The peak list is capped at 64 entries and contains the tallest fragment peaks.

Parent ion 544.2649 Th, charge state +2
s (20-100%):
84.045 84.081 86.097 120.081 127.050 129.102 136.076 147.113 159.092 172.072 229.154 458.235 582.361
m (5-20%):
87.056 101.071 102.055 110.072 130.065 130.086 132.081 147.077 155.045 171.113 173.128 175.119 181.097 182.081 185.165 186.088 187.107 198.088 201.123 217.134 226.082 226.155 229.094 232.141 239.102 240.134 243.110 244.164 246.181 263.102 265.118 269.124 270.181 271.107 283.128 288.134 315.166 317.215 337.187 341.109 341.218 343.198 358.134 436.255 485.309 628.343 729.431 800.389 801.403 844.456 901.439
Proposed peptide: WTGDGIPEGR
Probability correct: 80%
Observed mass: 1086.515 Da
Assigned peaks:
  175.119 y1
  232.141 y2
  458.235 y4
  628.343 y6
  800.389 y8
  901.439 y9
  288.134 b2
  84.045 immonium E-H2O
  86.097 immonium L/I
  102.055 immonium E
  159.092 immonium W

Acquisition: The biological material was derived from Nematostella vectensis. Cleavage enzyme: trypsin. Spectra were acquired by HCD fragmentation; the instrument was Q Exactive.